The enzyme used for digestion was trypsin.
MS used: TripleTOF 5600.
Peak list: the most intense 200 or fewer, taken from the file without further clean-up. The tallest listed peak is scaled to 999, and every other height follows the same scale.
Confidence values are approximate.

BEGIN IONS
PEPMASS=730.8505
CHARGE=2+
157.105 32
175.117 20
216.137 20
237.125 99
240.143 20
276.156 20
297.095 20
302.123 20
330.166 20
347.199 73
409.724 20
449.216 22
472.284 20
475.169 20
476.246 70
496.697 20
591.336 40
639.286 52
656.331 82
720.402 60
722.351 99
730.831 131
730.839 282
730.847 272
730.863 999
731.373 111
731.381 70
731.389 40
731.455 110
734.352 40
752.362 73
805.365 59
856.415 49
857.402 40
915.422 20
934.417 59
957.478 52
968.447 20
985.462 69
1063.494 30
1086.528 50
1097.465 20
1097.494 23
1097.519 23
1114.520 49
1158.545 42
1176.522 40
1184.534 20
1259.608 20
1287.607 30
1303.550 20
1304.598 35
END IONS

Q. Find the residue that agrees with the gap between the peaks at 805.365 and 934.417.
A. The observed gap, 129.052, agrees with the residue mass of glutamate (E), 129.043.

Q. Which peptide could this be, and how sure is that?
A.
* RQLEEAEEEATR, very strong

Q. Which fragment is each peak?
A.
175.117: y1
347.199: y3
476.246: y4
805.365: y7
934.417: y8
1176.522: y10
1304.598: y11
656.331: b5
856.415: b7
985.462: b8
1114.520: b9
1158.545: y10-H2O
968.447: b8-NH3
1097.465: b9-NH3
722.351: prec-NH3^2
730.847: prec^2

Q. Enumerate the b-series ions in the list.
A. b5, b7, b8 and b9.